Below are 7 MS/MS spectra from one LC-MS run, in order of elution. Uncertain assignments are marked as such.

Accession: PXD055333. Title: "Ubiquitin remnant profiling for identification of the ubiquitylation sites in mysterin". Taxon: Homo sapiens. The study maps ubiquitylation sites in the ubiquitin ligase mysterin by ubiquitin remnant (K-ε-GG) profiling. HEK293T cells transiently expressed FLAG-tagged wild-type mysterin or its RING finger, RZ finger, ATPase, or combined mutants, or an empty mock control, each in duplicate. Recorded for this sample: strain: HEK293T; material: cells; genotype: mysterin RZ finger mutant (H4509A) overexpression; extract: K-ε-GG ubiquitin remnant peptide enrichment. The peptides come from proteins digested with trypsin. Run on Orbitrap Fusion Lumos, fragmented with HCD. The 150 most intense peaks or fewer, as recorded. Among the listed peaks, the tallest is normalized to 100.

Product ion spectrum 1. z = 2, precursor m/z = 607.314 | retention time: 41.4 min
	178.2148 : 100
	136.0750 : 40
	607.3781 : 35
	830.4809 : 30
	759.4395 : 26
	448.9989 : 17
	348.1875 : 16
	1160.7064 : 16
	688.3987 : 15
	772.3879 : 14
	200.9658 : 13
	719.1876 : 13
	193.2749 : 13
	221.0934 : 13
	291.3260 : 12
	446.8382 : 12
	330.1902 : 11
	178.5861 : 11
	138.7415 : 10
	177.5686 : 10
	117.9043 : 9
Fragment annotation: Imm-Y = 136.08 | b2 = 221.09 | y5 = 688.40 | y6 = 759.44 | y7 = 830.48
Putative IDs:
* GYYAAVEAK(gg)K (prob. 75%)
* GYYAAVEAKK(gg) (prob. 15%)

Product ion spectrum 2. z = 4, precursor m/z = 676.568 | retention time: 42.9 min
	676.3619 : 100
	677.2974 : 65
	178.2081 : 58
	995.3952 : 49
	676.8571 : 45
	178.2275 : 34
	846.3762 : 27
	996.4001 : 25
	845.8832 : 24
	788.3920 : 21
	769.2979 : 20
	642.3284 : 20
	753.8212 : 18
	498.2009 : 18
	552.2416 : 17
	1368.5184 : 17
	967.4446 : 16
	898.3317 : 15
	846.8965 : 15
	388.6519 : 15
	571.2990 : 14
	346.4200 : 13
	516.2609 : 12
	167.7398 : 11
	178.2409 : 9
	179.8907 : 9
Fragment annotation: y9++ = 498.20 | y5 = 552.24 | b7 = 642.33 | y14++ = 753.82 | y7 = 769.30 | y16++ = 845.88 | y9 = 995.40 | y9 isotope = 996.40
Putative IDs:
* KENAGAAEK(gg)AISVHSTPEGC(cam)SSAC(cam)K (prob. 75%)
* K(gg)ENAGAAEKAISVHSTPEGC(cam)SSAC(cam)K (prob. 15%)

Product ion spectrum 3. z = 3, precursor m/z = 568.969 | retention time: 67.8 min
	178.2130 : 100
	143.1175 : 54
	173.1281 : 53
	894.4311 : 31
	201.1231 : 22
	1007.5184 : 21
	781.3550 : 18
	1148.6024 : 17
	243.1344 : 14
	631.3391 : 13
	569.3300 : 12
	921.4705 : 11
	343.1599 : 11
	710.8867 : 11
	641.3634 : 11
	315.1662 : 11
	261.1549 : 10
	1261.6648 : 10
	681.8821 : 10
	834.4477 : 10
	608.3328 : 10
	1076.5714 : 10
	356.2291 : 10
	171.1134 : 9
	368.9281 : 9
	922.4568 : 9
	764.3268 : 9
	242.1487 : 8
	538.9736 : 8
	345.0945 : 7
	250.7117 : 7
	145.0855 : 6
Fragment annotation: a2 = 143.12 | b2 = 171.11 | y2 = 261.15 | a4 = 315.17 | b4 = 343.16 | y10++ = 681.88 | y6-NH3 = 764.33 | y6 = 781.36 | y7 = 894.43 | y8 = 1007.52
Putative IDs:
* GIGDIK(gg)ILQNYDNK (prob. 90%)

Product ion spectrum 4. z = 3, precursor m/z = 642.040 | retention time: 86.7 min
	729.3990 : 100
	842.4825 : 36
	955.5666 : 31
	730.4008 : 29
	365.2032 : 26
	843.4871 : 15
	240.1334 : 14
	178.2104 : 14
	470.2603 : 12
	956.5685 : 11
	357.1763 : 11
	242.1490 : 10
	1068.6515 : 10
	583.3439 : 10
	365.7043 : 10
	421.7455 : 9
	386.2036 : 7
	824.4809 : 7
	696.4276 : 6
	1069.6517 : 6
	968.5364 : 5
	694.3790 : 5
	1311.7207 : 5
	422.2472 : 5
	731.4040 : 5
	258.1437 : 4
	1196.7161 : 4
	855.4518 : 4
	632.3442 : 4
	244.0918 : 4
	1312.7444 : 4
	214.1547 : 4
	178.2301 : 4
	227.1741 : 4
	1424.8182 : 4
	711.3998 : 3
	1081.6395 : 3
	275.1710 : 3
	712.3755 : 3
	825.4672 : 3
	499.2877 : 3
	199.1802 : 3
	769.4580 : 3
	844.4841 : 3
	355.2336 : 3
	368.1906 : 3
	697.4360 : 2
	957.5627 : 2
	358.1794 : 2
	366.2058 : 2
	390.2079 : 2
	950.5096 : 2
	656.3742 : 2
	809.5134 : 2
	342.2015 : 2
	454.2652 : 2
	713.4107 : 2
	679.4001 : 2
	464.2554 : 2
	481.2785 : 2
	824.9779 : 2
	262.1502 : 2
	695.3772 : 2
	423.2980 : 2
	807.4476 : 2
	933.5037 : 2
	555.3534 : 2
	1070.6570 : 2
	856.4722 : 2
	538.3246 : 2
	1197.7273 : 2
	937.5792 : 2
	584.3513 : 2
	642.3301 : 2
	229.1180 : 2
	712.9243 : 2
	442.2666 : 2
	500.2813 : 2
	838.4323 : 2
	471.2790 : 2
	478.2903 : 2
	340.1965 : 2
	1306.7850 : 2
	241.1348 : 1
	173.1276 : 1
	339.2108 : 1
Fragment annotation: -
Putative IDs: not identified

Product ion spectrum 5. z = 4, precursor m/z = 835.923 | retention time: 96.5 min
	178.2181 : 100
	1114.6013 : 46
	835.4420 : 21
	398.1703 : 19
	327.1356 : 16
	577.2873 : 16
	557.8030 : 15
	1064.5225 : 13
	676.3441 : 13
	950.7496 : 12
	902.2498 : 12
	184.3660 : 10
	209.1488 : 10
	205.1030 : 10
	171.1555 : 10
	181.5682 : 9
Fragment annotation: b2 = 327.14 | b3 = 398.17 | y8++ = 557.80 | y3 = 577.29 | y4 = 676.34 | y8 = 1114.60
Putative IDs:
* YYALC(cam)GFGGVLSC(cam)GLTHTAVVPLDLVK(gg)C(cam)R (prob. 60%)
* anything else (prob. 40%)

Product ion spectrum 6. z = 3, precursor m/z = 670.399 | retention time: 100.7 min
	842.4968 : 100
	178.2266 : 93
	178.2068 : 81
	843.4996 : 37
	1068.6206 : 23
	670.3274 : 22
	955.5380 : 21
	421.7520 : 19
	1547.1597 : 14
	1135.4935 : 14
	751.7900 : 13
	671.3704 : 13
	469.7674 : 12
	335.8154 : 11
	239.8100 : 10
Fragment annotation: y8++ = 421.75 | b8-NH3++ = 469.77 | y8 = 842.50 | y8 isotope = 843.50 | b8 = 955.54 | b9 = 1068.62
Putative IDs:
* K(gg)PFGAILNLVPLAESVVK (prob. 60%)
* anything else (prob. 40%)

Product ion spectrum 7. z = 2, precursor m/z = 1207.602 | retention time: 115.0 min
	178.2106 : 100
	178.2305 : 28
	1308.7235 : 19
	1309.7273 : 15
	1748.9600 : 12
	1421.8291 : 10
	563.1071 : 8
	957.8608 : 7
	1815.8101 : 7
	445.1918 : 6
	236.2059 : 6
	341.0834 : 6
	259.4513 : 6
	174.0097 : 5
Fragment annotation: y9 = 1308.72 | y9 isotope = 1309.73 | y10 = 1421.83 | y13 = 1748.96
Putative IDs:
* (ac)-METFDPTELPELLK(gg)LYYR (prob. 60%)
* anything else (prob. 40%)